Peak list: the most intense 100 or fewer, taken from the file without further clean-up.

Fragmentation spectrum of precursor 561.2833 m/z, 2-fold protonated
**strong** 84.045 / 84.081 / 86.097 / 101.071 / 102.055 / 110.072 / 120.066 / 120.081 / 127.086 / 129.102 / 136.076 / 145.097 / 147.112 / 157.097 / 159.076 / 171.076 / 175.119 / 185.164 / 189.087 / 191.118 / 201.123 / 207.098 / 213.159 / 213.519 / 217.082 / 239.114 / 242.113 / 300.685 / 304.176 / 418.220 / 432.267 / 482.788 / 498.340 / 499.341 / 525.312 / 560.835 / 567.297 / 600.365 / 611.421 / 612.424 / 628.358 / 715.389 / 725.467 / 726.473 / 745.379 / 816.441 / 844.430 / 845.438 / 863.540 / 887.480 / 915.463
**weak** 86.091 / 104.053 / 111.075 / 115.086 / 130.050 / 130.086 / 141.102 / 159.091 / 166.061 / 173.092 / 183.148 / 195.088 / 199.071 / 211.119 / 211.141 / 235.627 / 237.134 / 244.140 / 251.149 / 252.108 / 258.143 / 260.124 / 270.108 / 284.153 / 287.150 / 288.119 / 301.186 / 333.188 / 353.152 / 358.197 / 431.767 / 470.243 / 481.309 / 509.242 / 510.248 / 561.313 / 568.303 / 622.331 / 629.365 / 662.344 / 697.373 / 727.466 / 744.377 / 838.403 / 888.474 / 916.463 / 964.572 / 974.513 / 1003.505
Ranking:
1. FRNPISEAST (confident)
Modified residues: none; Calculated monoisotopic mass: 1120.5513 Da; Precursor mass error: +0.7 ppm; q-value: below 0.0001; From protein: EF-hand domain-containing protein (DPMN_031890, A0A9D4RIF1); Location: 696-705; Species: Dreissena polymorpha; Precursor neutral mass: 1120.552 Da
Identified fragments: 84.045 = imm. E-H2O | 86.097 = imm. L/I | 102.055 = y1-H2O | 120.066 = y1 | 120.081 = imm. F | 189.087 = y2-H2O | 207.098 = y2 | 260.124 = y3-H2O | 270.108 = internal SEA-H2O | 287.150 = b2-NH3 | 288.119 = internal SEA | 304.176 = b2 | 358.197 = b6²⁺ | 418.220 = b3 | 600.365 = a5 | 628.358 = b5 | 629.365 = b5 isotope | 697.373 = b6-H2O | 715.389 = b6 | 816.441 = a7 | 844.430 = b7 | 845.438 = b7 isotope | 887.480 = a8 | 915.463 = b8 | 916.463 = b8 isotope

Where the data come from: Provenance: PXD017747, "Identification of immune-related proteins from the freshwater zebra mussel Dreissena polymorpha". The sample derives from Dreissena polymorpha. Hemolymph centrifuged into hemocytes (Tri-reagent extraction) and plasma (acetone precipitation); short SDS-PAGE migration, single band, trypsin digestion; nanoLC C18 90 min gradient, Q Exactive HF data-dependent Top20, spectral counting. Protein cleavage by trypsin. Measurements were performed with Q Exactive HF as the instrument.